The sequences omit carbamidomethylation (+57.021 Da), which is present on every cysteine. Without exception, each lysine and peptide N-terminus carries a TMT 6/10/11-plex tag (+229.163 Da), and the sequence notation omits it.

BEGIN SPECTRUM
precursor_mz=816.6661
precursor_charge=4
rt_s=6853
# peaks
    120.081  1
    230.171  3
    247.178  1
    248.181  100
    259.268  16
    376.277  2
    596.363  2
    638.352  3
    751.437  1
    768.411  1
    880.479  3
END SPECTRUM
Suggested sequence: GFGFIEVEGGDDVFVHFTAIEGDGYK, probability 60%
Precursor neutral mass: 3262.635 Da
Labelled peaks: 376.277 -> y1 +K; 596.363 -> y3 +GY; 768.411 -> y5 +GD; 638.352 -> b4; 751.437 -> b5 +I; 880.479 -> b6 +E; 120.081 -> imm. F; 230.171 -> tag ion

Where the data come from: This sample is of Bacillus subtilis PY79 origin. Sample details: strain: PY79; material: mature spores; extract: high pH reversed-phase peptide fraction; fraction: 4. The proteins underwent trypsin digestion. What were the spectra measured on? Orbitrap Fusion.